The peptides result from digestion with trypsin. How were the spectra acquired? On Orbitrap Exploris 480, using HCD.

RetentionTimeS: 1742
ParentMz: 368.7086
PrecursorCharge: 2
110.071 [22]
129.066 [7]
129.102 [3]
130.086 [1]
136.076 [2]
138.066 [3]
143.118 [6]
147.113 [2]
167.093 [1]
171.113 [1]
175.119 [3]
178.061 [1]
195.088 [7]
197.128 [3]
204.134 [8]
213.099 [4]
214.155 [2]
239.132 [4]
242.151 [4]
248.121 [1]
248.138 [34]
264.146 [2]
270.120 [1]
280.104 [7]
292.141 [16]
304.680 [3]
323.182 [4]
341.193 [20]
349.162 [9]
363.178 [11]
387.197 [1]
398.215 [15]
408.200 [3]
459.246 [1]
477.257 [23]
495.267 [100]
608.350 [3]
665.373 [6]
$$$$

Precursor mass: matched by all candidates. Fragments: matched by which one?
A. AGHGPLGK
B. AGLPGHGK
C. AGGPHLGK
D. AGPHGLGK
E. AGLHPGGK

It's B: AGLPGHGK. b and y ions that find a matching peak: 6 for A, 11 for B, 6 for C, 7 for D and 9 for E.

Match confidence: 99%
Peak identities: y_5 (495.267), y_5++ (248.138), immonium H (110.071), y_3 (341.193), int PGH (292.141), y_4 (398.215), int PGHG (349.162), y_2 (204.134), int GH (195.088), b_2 (129.066), int GL-CO (143.118), y_7 (665.373), b_3 (242.151), y_3-H2O (323.182), y_1-H2O (129.102), y_6++ (304.680), y_6 (608.350), y_1 (147.113), a_3 (214.155), y_1-NH3 (130.086), int GH-CO (167.093), int GL (171.113)